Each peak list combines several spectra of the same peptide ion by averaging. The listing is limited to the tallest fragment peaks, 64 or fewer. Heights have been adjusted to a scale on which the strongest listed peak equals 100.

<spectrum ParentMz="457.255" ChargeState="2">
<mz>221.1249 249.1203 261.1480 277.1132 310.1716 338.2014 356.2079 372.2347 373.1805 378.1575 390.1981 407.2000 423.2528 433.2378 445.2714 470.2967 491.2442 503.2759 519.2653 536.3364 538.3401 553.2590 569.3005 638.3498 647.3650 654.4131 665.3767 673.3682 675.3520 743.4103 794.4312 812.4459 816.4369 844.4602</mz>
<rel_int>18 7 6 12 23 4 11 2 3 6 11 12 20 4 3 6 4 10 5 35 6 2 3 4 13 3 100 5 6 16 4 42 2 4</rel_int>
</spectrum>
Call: TFELLYK
Confidence in the match: 0.99
Calculated mass: 912.4957 Da; Bond coverage: 5 of 6
Peak annotations:
- 221.12: a2
- 249.12: b2
- 277.11: int(FE)
- 310.17: y2
- 338.20: int(ELL-H2O)
- 356.21: int(ELL)
- 378.16: b3
- 390.20: int(FEL)
- 423.25: y3
- 491.24: b4
- 503.28: int(FELL)
- 536.34: y4
- 647.37: y5-H2O
- 665.38: y5
- 794.43: y6-H2O
- 812.45: y6

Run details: The origin of the sample is Zea mays. MS2 fragmentation method: CID.